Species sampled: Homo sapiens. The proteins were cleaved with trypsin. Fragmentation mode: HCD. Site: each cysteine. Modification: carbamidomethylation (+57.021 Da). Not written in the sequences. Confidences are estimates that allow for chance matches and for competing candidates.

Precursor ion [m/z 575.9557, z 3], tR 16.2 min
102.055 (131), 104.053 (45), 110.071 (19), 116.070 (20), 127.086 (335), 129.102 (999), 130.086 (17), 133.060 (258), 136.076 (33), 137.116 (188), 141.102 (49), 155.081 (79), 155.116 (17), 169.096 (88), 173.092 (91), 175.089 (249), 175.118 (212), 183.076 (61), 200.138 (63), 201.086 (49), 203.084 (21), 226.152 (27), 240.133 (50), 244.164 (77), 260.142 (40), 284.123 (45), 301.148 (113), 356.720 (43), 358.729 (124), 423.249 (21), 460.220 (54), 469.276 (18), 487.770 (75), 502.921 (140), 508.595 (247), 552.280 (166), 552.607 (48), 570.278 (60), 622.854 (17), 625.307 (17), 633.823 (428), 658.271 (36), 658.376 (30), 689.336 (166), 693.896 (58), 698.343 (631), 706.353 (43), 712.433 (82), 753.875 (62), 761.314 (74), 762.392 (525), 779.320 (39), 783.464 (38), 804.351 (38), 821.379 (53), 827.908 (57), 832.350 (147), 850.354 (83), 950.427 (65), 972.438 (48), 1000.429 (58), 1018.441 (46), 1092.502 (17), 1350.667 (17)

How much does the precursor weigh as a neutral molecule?
Evaluating 3 × (m/z − 1.00728) gives 1724.845 Da.

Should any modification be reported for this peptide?
No modification to report.

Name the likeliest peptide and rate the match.
AMKEYEEEERKKR
How sure: firm, 99%

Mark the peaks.
175.118: y1 +R, 358.729: y5++, 423.249: y6++ +E, 487.770: y7++ +E, 633.823: y9++ +YE, 698.343: y10++ +E, 762.392: y11++ +K, 508.595: y11+++, 827.908: y12++ +M, 552.280: y12+++, 203.084: b2 +AM, 460.220: b4 +KE, 625.307: y9-NH3++, 689.336: y10-H2O++, 753.875: y11-NH3++, 175.089: a2, 570.278: precursor-NH3+++, 102.055: E immonium, 104.053: M immonium, 136.076: Y immonium